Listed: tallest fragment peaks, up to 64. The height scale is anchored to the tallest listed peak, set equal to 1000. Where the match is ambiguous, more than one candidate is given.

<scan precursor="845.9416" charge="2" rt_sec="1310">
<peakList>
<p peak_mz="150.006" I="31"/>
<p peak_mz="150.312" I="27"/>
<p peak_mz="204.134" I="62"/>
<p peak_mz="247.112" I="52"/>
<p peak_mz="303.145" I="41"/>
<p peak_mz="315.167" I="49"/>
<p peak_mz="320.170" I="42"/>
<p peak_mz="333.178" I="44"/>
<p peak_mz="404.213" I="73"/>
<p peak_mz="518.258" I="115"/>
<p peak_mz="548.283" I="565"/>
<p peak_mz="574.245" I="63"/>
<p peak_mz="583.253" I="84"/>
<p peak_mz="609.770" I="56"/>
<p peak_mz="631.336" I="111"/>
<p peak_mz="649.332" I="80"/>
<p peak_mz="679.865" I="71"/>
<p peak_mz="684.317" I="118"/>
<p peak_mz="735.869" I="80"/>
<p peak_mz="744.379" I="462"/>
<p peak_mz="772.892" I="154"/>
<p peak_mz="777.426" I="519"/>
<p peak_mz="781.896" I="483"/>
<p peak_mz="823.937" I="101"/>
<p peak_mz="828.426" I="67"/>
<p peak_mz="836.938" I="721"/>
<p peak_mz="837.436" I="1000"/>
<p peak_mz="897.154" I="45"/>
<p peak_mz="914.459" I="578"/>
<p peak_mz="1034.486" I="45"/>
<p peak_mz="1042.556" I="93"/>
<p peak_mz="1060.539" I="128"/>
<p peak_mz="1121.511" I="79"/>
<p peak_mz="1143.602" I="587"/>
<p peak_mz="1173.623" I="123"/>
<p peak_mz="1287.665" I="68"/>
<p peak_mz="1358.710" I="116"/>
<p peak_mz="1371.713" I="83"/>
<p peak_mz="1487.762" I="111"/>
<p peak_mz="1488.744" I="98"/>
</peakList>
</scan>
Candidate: YRLDTKPGEINAEGK
Probability: 99%
Monoisotopic mass: 1689.8686 Da; Share of listed intensity explained: 82%; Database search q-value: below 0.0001; Stretches of unproven order: Y1-R2, L3-D4, P7-E9
Fragment assignments: y2 (204.134) | b2-NH3 (303.145) | y3-H2O (315.167) | b2 (320.170) | y3 (333.178) | y4 (404.213) | y5 (518.258) | b4 (548.283) | y6 (631.336) | b5 (649.332) | b12^2 (679.865) | b13-NH3^2 (735.869) | b13^2 (744.379) | b14^2 (772.892) | b6 (777.426) | parent-H2O^2 (836.938) | parent-NH3^2 (837.436) | y9 (914.459) | y10 (1042.556) | b9 (1060.539) | y11 (1143.602) | b10 (1173.623) | b11 (1287.665) | b12 (1358.710) | y13 (1371.713) | b13 (1487.762)

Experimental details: This one is from Ferrimicrobium acidiphilum DSM 19497. The sample: strain: DSM 19497; material: cells. The protein sample was treated with trypsin for digestion. The spectra come from Orbitrap Fusion, and fragmentation was by HCD.